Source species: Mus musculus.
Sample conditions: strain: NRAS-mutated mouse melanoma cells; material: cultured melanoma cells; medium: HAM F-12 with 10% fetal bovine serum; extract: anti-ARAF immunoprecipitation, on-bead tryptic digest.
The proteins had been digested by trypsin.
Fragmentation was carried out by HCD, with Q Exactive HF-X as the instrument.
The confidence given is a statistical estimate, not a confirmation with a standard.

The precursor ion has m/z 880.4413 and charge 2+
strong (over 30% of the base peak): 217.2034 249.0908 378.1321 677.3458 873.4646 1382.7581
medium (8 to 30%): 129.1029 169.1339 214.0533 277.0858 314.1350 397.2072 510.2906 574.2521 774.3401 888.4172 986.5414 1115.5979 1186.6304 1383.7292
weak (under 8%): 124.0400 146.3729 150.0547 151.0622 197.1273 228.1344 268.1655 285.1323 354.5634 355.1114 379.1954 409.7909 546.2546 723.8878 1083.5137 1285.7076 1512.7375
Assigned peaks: 873.4646 [y(9)]; 677.3458 [y(7)]; 249.0908 [b(2)]; 1382.7581 [y(14)]; 378.1321 [b(3)]; 986.5414 [y(10)]; 1186.6304 [y(12)]; 774.3401 [b(7)]; 397.2072 [internal EPVA]; 510.2906 [internal PVAEL]; 1115.5979 [y(11)]; 169.1339 [internal PV-CO]; 314.1350 [b(3)-CH4SO]; 129.1029 [y(1)-H2O]; 574.2521 [b(5)]; 277.0858 [internal M(ox)E]; 197.1273 [internal PV]; 1285.7076 [y(13)]; 546.2546 [a(5)]; 268.1655 [internal PVA]
First choice: TM(ox)EPVAELPVPSATSSK, confident, 99%
PTMs: oxidation on M2 | Formula: C75H126N18O28S | Theoretical neutral mass: 1758.8710 Da | Mass error: -1.7 ppm | Source protein: DNA-directed RNA polymerase I subunit RPA34 (Polr1g, Q76KJ5) | Position in protein: 228-244 | Protein's organism: Mus musculus | Order taken from the database: T1-M2, P9-V10, P11-K17